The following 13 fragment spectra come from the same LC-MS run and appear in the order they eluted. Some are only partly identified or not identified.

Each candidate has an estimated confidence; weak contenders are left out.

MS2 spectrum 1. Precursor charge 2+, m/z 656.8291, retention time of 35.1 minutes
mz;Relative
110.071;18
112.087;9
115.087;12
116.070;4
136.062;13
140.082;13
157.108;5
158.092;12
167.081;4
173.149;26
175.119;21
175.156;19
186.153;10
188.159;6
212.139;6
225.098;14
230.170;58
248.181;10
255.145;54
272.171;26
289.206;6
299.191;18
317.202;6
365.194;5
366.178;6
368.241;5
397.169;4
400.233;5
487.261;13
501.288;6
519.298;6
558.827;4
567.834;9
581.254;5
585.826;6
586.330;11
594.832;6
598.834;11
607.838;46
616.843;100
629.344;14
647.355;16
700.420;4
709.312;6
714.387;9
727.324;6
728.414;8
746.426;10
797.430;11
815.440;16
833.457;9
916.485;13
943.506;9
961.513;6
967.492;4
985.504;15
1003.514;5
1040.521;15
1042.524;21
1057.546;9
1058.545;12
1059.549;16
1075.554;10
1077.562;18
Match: (+229.16)-S(+79.97)TTQVSQPR (prob. 95%)
Modified residues: a TMT 6/10/11-plex tag on the N-terminus and phosphorylation on S1
Monoisotopic mass: 1311.6387 Da
Share of listed intensity explained: 42%
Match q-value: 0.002
Precursor neutral mass: 1311.644 Da
Fragment assignments: 112.09: immonium R-NH3, 157.11: y1-H2O, 158.09: y1-NH3, 175.12: y1, 230.17: cleaved tag, 255.15: y2-NH3, 272.17: y2, 397.17: b1, 400.23: y3, 487.26: y4, 501.29: b3-H3PO4, 581.25: b3-H2O, 586.33: y5, 607.84: prec-H3PO4²⁺, 629.34: b4-H3PO4, 709.31: b4-H2O, 714.39: y6, 727.32: b4, 728.41: b5-H3PO4, 797.43: y7-H2O, 815.44: y7, 916.49: y8, 943.51: b7-H3PO4

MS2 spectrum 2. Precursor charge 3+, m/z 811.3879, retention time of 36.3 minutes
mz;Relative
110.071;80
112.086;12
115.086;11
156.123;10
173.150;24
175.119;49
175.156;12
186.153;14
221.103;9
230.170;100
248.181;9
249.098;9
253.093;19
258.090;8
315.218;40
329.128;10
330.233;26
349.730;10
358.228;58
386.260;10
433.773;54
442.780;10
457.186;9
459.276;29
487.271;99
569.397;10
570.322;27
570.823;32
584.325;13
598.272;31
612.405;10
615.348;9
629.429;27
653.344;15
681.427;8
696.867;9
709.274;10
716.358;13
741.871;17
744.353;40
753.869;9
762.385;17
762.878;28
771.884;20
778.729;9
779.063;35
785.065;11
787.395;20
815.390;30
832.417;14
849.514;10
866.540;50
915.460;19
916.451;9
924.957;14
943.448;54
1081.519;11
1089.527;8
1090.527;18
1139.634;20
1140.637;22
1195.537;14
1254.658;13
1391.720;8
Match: (+229.16)-QEPC(+57.02)AQHN(+0.98)GS(+79.97)EPASPK(+229.16)R (prob. 90%)
Modified residues: a TMT 6/10/11-plex tag on the N-terminus, carbamidomethylation on C4, deamidation on N8, phosphorylation on S10 and a TMT 6/10/11-plex tag on K16
Monoisotopic mass: 2431.1357 Da
Share of listed intensity explained: 74%
Precursor neutral mass: 2431.142 Da
Fragment assignments: 110.07: immonium H, 112.09: immonium R-NH3, 175.12: y1, 230.17: cleaved tag, 253.09: int HN(+0.98), 258.09: int PC(+57.02), 315.22: y3²⁺, 329.13: int PC(+57.02)A, 330.23: a1, 349.73: y4-H2O²⁺, 358.23: b1, 433.77: y6-H2O²⁺, 442.78: y6²⁺, 457.19: int PC(+57.02)AQ, 459.28: a2, 487.27: b2, 570.32: y9-H3PO4²⁺, 570.82: y9-H3PO4²⁺ 13C, 584.33: b3, 598.27: b8²⁺, 612.41: y3-NH3, 629.43: y3, 709.27: int PC(+57.02)AQHN(+0.98), 716.36: a4, 744.35: b4, 778.73: prec-H3PO4³⁺, 787.40: a5, 815.39: b5, 866.54: y6-H2O, 915.46: a6, 943.45: b6, 1139.63: y9-H3PO4, 1140.64: y9-H3PO4 13C, 1195.54: b8, 1254.66: y10-H3PO4, 1391.72: y11-H3PO4

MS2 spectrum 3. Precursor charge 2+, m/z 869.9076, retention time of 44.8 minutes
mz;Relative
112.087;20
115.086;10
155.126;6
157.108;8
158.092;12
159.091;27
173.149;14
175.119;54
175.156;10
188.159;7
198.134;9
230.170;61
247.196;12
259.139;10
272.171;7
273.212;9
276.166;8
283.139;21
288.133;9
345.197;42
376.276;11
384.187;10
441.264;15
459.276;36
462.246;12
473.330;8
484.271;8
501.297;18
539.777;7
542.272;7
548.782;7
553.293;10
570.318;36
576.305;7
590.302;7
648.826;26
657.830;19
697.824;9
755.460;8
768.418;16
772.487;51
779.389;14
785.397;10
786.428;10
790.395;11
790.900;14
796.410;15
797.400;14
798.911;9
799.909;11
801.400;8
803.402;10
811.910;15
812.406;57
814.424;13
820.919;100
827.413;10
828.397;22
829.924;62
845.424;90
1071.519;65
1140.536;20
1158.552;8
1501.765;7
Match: (+229.16)-DRS(+79.97)PEPGQTWTR (prob. 99%)
Modified residues: a TMT 6/10/11-plex tag on the N-terminus and phosphorylation on S3
Monoisotopic mass: 1737.8039 Da
Share of listed intensity explained: 56%
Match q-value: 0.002
Precursor neutral mass: 1737.801 Da
Fragment assignments: 112.09: immonium R-NH3, 157.11: y1-H2O, 158.09: y1-NH3, 159.09: immonium W, 175.12: y1, 230.17: cleaved tag, 259.14: y2-NH3, 276.17: y2, 283.14: int PGQ, 288.13: int TW, 345.20: b1, 384.19: int PGQT, 462.25: y3, 484.27: b2-NH3, 501.30: b2, 539.78: b8-H3PO4²⁺, 570.32: b3-H3PO4, 590.30: b9-H3PO4²⁺, 648.83: y11-H3PO4²⁺, 796.41: b5-H3PO4, 820.92: prec-H3PO4²⁺, 827.41: y7-H2O, 828.40: y7-NH3, 845.42: y7, 1071.52: y9, 1140.54: y10-H3PO4

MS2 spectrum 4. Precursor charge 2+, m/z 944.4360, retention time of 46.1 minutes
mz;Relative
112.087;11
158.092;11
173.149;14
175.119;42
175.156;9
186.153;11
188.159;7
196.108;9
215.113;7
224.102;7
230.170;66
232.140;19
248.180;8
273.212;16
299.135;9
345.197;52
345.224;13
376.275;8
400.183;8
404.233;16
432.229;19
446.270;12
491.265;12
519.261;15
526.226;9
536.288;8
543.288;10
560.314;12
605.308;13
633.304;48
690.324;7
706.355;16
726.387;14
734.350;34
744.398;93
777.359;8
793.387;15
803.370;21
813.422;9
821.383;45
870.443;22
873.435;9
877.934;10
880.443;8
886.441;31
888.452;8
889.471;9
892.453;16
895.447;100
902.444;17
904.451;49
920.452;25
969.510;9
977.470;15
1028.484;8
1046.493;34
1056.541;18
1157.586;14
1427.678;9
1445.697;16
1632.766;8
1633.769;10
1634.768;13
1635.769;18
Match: (+229.16)-N(+0.98)S(+79.97)SNTSVGSPSNTIGR (prob. 75%); alternatively (+229.16)-NSSNTSVGS(+79.97)PSNTIGR selected as M+1 (prob. 10%)
Precursor neutral mass: 1886.857 Da
Fragment assignments (first sequence): 112.09: immonium R-NH3, 158.09: y1-NH3, 175.12: y1, 215.11: y2-NH3, 230.17: cleaved tag, 232.14: y2, 299.14: int PSN, 345.20: b1, 345.22: y3, 400.18: int PSNT, 446.27: y4, 543.29: y5-NH3, 560.31: y5, 726.39: y7-H2O, 744.40: y7, 803.37: b6-H3PO4, 813.42: y8-H2O, 870.44: y9-H2O, 888.45: y9, 895.45: prec-H3PO4²⁺, 902.44: b7-H3PO4, 969.51: y10-H2O, 1046.49: b9-H3PO4, 1056.54: y11-H2O, 1157.59: y12-H2O

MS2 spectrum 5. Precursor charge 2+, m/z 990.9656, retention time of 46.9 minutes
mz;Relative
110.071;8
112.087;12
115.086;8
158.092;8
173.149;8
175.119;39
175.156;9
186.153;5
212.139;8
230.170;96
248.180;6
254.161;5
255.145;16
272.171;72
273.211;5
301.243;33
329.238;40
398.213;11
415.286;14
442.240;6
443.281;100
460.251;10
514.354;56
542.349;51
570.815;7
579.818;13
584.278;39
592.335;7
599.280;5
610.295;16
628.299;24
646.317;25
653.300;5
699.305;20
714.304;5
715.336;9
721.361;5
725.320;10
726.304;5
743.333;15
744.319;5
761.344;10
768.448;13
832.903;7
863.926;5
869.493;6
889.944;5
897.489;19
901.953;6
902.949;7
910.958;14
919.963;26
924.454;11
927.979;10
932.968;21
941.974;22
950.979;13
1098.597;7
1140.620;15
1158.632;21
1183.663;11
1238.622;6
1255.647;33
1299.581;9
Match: (+229.16)-VNVPEESRN(+0.98)GET(+79.97)SPR (prob. 90%)
Modified residues: a TMT 6/10/11-plex tag on the N-terminus, deamidation on N9 and phosphorylation on T12
Monoisotopic mass: 1979.9153 Da
Share of listed intensity explained: 64%
Precursor neutral mass: 1979.917 Da
Fragment assignments: 112.09: immonium R-NH3, 158.09: y1-NH3, 175.12: y1, 230.17: cleaved tag, 254.16: y2-H2O, 255.15: y2-NH3, 272.17: y2, 301.24: a1, 329.24: b1, 415.29: a2, 442.24: y4-H3PO4, 443.28: b2, 514.35: a3, 542.35: b3, 570.82: b8²⁺, 599.28: int PEESR, 628.30: y6-H3PO4, 714.30: int PEESRN(+0.98), 721.36: b11²⁺, 743.33: y7-H3PO4, 768.45: b5, 869.49: a6, 897.49: b6, 941.97: prec-H3PO4²⁺, 1140.62: b8, 1238.62: b9-NH3, 1255.65: b9

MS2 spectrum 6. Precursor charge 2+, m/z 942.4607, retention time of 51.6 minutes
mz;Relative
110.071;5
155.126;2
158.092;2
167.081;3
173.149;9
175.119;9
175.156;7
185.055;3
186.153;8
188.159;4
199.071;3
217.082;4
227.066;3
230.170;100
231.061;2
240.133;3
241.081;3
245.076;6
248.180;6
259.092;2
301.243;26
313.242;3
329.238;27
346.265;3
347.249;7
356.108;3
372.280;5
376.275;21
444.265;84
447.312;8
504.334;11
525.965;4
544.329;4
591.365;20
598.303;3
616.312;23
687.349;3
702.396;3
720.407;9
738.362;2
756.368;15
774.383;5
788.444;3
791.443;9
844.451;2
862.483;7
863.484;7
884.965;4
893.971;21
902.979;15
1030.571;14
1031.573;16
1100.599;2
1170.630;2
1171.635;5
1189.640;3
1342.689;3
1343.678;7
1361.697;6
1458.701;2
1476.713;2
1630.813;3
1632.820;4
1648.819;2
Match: (+229.16)-VN(+0.98)GDAS(+79.97)PAAAESGAK(+229.16) (prob. 90%)
Modified residues: a TMT 6/10/11-plex tag on the N-terminus, deamidation on N2, phosphorylation on S6 and a TMT 6/10/11-plex tag on K15
Monoisotopic mass: 1882.9079 Da
Share of listed intensity explained: 69%
Precursor neutral mass: 1882.907 Da
Fragment assignments: 199.07: int ES-H2O, 217.08: int ES, 230.17: cleaved tag, 240.13: int PAA, 301.24: a1, 329.24: b1, 376.28: y1, 444.27: b2, 447.31: y2, 504.33: y3, 591.37: y4, 598.30: b4-H2O, 616.31: b4, 687.35: b5, 702.40: y5-H2O, 720.41: y5, 756.37: b6-H3PO4, 791.44: y6, 862.48: y7, 863.48: y7 13C, 1030.57: y9, 1031.57: y9 13C, 1170.63: y11-H3PO4, 1342.69: y13-H3PO4

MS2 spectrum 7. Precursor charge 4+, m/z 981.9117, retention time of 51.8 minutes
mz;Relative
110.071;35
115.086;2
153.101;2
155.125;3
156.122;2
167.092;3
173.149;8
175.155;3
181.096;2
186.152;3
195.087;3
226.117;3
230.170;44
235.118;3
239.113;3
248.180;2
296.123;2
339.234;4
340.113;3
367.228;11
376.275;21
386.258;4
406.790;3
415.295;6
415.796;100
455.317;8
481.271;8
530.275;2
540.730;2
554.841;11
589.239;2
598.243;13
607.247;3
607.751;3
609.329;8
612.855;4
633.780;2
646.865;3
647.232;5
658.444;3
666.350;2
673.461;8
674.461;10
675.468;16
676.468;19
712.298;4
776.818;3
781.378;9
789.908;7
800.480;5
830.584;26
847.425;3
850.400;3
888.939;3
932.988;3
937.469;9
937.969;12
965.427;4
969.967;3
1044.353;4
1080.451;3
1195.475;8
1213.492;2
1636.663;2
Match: (+229.16)-HNQGDS(+79.97)DDDVEETHPM(+15.99)DGNDS(+79.97)DYDPK(+229.16)K(+229.16) selected as M+1 (prob. 99%)
Modified residues: a TMT 6/10/11-plex tag on the N-terminus, phosphorylation on S6, oxidation on M16, phosphorylation on S21, a TMT 6/10/11-plex tag on K26 and a TMT 6/10/11-plex tag on K27
Monoisotopic mass: 3922.6123 Da
Share of listed intensity explained: 67%
Precursor neutral mass: 3923.618 Da (M+1 peak)
Fragment assignments: 110.07: immonium H, 230.17: cleaved tag, 235.12: int HP, 239.11: int TH, 339.23: a1, 367.23: b1, 376.28: y1, 415.80: y3²⁺, 455.32: int PK(+229.16), 481.27: b2, 540.73: b8-H3PO4²⁺, 554.84: y5²⁺, 598.24: b9-H3PO4²⁺, 609.33: b3, 646.87: y7-H3PO4²⁺, 647.23: b9²⁺, 666.35: b4, 712.30: b11-H3PO4²⁺, 776.82: b12-H3PO4²⁺, 781.38: b5, 789.91: y10-H3PO4²⁺, 830.58: y3, 847.43: y11-H3PO4²⁺, 850.40: b6-H3PO4, 965.43: b7-H3PO4, 1080.45: b8-H3PO4, 1195.48: b9-H3PO4

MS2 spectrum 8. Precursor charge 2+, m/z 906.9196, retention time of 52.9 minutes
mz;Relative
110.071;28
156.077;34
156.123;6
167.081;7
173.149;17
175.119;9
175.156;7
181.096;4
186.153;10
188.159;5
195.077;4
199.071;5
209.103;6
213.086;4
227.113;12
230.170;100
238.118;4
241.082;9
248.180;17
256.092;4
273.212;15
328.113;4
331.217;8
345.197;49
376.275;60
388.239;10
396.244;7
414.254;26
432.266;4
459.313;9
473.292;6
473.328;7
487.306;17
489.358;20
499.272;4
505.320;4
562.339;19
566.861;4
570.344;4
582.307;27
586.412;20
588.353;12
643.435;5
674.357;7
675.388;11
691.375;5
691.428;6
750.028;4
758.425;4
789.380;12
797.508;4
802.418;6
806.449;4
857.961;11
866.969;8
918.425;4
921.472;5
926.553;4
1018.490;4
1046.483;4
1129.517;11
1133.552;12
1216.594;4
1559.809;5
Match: (+229.16)-DPGT(+79.97)PN(+0.98)DDSDIK(+229.16) (prob. 90%)
Modified residues: a TMT 6/10/11-plex tag on the N-terminus, phosphorylation on T4, deamidation on N6 and a TMT 6/10/11-plex tag on K12
Monoisotopic mass: 1811.8232 Da
Share of listed intensity explained: 42%
Precursor neutral mass: 1811.825 Da
Fragment assignments: 230.17: cleaved tag, 328.11: int PN(+0.98)D, 345.20: b1, 376.28: y1, 414.25: a2, 489.36: y2, 499.27: b3, 582.31: b4-H3PO4, 691.43: y4, 806.45: y5, 921.47: y6, 1018.49: y7-H2O, 1133.55: y8, 1216.59: y9-H3PO4

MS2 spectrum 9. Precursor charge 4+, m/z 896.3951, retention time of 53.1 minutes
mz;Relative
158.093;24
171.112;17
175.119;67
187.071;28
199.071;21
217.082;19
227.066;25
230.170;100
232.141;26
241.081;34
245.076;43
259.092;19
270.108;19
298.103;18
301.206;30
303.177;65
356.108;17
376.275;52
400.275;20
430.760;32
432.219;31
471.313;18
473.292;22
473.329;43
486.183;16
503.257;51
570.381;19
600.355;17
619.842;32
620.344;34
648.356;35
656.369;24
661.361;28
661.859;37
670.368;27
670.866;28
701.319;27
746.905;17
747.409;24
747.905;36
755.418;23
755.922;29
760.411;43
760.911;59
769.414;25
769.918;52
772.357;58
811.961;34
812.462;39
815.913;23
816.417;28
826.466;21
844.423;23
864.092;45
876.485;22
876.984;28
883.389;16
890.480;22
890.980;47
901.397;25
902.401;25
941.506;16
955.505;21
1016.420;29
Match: (+229.16)-RRPGASPTGETPTIEEGEEDEDEAS(+79.97)EAEGAR selected as M+1 (prob. 90%)
Modified residues: a TMT 6/10/11-plex tag on the N-terminus and phosphorylation on S25
Monoisotopic mass: 3580.5641 Da
Share of listed intensity explained: 47%
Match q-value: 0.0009
Precursor neutral mass: 3581.551 Da (M+1 peak)
Fragment assignments: 158.09: y1-NH3, 175.12: y1, 230.17: cleaved tag, 303.18: y3, 432.22: y4, 503.26: y5, 619.84: b10²⁺, 620.34: b10²⁺ 13C, 661.36: b11-H2O²⁺, 661.86: b11-NH3²⁺, 670.37: b11²⁺, 670.87: b11²⁺ 13C, 701.32: y7-H3PO4, 760.41: b13-H2O²⁺, 760.91: b13-H2O²⁺ 13C, 769.41: b13²⁺, 769.92: b13²⁺ 13C, 772.36: y8-H3PO4, 890.48: b15²⁺, 890.98: b15²⁺ 13C, 901.40: y9-H3PO4, 902.40: y9-H3PO4 13C, 1016.42: y10-H3PO4

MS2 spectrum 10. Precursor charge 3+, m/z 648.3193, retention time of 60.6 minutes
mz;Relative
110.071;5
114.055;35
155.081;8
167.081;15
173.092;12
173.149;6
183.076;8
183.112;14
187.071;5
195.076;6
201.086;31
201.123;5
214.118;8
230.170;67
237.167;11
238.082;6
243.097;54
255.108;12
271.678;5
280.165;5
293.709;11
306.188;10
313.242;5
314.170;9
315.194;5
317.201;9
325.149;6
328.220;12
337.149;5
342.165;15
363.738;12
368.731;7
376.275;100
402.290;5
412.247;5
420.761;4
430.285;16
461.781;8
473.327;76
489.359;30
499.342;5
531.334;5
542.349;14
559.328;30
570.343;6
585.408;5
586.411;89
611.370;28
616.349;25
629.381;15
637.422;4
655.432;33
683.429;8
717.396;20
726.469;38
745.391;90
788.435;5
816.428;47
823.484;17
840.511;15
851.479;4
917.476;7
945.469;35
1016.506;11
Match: (+229.16)-SLEGEAEAEASS(+79.97)PK(+229.16) (prob. 98%)
Modified residues: a TMT 6/10/11-plex tag on the N-terminus, phosphorylation on S12 and a TMT 6/10/11-plex tag on K14
Monoisotopic mass: 1941.9338 Da
Share of listed intensity explained: 53%
Precursor neutral mass: 1941.936 Da
Fragment assignments: 173.09: int EA-CO, 183.08: int EA-H2O, 187.07: int EG, 201.09: int EA, 230.17: cleaved tag, 237.17: y2²⁺, 271.68: y3-H3PO4²⁺, 315.19: y4-H3PO4²⁺, 317.20: b1, 376.28: y1, 402.29: a2, 430.29: b2, 473.33: y2, 531.33: a3, 542.35: y3-H3PO4, 559.33: b3, 616.35: b4, 629.38: y4-H3PO4, 717.40: a5, 745.39: b5, 788.44: a6, 816.43: b6, 917.48: a7, 945.47: b7, 1016.51: b8

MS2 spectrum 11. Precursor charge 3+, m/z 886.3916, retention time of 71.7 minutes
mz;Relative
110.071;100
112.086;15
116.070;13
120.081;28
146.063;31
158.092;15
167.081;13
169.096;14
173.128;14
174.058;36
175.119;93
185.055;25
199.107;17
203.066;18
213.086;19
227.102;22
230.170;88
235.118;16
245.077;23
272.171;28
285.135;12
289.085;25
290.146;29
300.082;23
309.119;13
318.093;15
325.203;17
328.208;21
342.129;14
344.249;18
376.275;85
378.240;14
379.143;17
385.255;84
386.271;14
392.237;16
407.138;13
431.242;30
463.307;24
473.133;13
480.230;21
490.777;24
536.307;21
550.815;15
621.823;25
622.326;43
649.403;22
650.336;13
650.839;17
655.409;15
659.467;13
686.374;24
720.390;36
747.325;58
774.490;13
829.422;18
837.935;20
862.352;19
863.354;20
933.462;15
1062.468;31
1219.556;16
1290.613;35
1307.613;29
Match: (+229.16)-RTVS(+79.97)QQS(+79.97)FDGVSLDSSGPEDR selected as M+1 (prob. 45%); alternatively (+229.16)-RT(+79.97)VSQQS(+79.97)FDGVSLDSSGPEDR selected as M+1 (prob. 5%); alternatively (+229.16)-RTVS(+79.97)QQSFDGVS(+79.97)LDSSGPEDR selected as M+1 (prob. 5%)
Precursor neutral mass: 2656.153 Da (M+1 peak)
Fragment assignments (first sequence): 112.09: immonium R-NH3, 120.08: immonium F, 158.09: y1-NH3, 175.12: y1, 230.17: cleaved tag, 290.15: y2, 328.21: b4-H3PO4²⁺, 342.13: int PED, 386.27: b1, 392.24: b5-H3PO4²⁺, 655.41: b4-H3PO4, 747.33: y7, 862.35: y8, 863.35: y8 13C, 1062.47: y10

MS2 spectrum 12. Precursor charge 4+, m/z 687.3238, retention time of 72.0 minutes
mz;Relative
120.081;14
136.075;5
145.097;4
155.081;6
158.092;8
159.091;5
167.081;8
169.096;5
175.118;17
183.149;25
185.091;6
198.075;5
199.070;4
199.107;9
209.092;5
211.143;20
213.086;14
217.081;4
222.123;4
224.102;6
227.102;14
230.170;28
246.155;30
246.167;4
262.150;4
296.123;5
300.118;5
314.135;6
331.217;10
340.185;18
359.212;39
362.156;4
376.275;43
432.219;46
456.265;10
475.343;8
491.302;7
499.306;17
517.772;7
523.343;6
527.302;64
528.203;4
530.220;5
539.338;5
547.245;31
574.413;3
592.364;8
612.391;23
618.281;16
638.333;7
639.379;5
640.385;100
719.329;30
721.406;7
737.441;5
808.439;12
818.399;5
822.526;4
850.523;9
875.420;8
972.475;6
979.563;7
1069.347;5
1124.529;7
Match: (+229.16)-EPALPLEPDSGGNTSPGVT(+79.97)AN(+0.98)GEAR (prob. 90%)
Modified residues: a TMT 6/10/11-plex tag on the N-terminus, phosphorylation on T19 and deamidation on N21
Monoisotopic mass: 2745.2697 Da
Share of listed intensity explained: 71%
Precursor neutral mass: 2745.266 Da
Fragment assignments: 155.08: int PG, 158.09: y1-NH3, 167.08: int SP-H2O, 169.10: int PA, 175.12: y1, 183.15: int LP-CO, 185.09: int SP, 199.11: int EP-CO, 209.09: int EP-H2O, 211.14: int LP, 213.09: int PD, 227.10: int EP, 230.17: cleaved tag, 246.16: y2, 300.12: int PDS, 331.22: a1, 340.19: int PLE, 359.21: b1, 432.22: y4, 456.27: b2, 499.31: a3, 527.30: b3, 528.20: int PDSGGN, 530.22: y5-NH3, 547.25: y5, 612.39: a4, 618.28: y6, 640.39: b4, 737.44: b5, 822.53: a6, 850.52: b6, 979.56: b7

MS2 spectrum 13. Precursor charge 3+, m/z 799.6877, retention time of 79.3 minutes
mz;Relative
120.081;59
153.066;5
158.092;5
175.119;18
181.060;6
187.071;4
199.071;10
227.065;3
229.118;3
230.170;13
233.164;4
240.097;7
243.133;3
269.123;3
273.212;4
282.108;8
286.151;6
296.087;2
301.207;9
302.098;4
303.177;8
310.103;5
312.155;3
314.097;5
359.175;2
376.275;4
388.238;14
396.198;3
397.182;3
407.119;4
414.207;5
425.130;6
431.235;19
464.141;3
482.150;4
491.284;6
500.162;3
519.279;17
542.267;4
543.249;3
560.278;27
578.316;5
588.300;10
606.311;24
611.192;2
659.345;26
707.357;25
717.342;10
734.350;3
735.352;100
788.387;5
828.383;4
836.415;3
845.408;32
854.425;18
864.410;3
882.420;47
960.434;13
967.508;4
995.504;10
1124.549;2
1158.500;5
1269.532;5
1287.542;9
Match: (+229.16)-ASM(+15.99)SEFLES(+79.97)EDGEVEQQR selected as M+1 (prob. 80%); alternatively (+229.16)-ASM(+15.99)S(+79.97)EFLESEDGEVEQQR selected as M+1 (prob. 15%)
Precursor neutral mass: 2396.041 Da (M+1 peak)
Fragment assignments (first sequence): 120.08: immonium F, 158.09: y1-NH3, 175.12: y1, 230.17: cleaved tag, 273.21: a1, 286.15: y2-NH3, 301.21: b1, 302.10: int EDG, 303.18: y2, 388.24: b2, 414.21: y3-NH3, 431.24: y3, 542.27: y4-H2O, 543.25: y4-NH3, 560.28: y4, 659.35: y5, 788.39: y6, 828.38: y7-NH3, 845.41: y7, 960.43: y8, 1158.50: y10-H3PO4, 1287.54: y11-H3PO4

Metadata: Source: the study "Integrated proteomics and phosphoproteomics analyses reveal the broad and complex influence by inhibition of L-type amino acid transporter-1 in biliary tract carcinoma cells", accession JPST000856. Organism of origin: Homo sapiens. Conditions of this sample: strain: KKU-055; material: biliary tract cancer cells; extract: IMAC phosphopeptide enrichment. Peptides were generated by digestion with trypsin. Data were collected on Q Exactive.